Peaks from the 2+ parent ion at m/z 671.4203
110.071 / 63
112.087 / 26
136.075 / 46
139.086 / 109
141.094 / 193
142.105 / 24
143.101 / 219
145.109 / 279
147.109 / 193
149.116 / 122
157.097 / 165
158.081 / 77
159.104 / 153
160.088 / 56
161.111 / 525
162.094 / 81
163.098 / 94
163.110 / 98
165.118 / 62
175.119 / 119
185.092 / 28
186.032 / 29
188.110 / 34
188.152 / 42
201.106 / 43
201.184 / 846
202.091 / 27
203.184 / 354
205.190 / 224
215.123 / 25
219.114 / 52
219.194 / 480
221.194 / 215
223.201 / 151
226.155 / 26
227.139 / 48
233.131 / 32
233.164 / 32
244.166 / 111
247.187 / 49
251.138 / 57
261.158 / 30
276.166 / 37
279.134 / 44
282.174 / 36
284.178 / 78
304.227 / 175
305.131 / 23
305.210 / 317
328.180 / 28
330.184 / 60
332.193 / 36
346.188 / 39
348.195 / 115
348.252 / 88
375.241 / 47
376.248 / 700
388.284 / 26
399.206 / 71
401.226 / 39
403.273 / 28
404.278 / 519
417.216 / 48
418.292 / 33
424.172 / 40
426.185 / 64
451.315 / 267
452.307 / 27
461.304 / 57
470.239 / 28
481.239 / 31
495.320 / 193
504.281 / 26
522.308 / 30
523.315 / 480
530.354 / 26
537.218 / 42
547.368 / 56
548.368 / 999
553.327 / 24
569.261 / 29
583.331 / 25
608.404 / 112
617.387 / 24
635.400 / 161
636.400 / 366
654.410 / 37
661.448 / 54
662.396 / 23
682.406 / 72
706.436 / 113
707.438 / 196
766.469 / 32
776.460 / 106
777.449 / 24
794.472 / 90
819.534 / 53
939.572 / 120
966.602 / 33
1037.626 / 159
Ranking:
1. (+304.21)-AFLASPK(+304.21) (secure)
PTMs: an iTRAQ 8-plex tag on the N-terminus and an iTRAQ 8-plex tag on K7 | Elemental formula: C49[13C]14H104N14[15N]2O15 | Calculated monoisotopic mass: 1340.8277 Da | Error: -1.3 ppm | Share of listed intensity explained: 35% | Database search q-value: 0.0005 | Protein match: Uncharacterized protein (PHATRDRAFT_50551, B7GEG5) | Observed mass: 1340.826 Da | Order not fixed by the main ion series: none
Assignments: 548.368: y2; 376.248: b1; 523.315: b2; 636.400: b3; 305.210: whole tag; 451.315: y1; 707.438: b4; 495.320: a2; 635.400: y3; 706.436: y4; 608.404: a3; 776.460: b5-H2O; 794.472: b5; 348.252: a1; 332.193: int(FLA); 766.469: a5; 530.354: y2-H2O; 617.387: y3-H2O

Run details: The sample derives from Phaeodactylum tricornutum. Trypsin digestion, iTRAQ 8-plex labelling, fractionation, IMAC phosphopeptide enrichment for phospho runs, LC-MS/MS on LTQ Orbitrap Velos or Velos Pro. Sample conditions: material: cells. Proteolysis: trypsin. The mass spectrometer was LTQ Orbitrap Velos.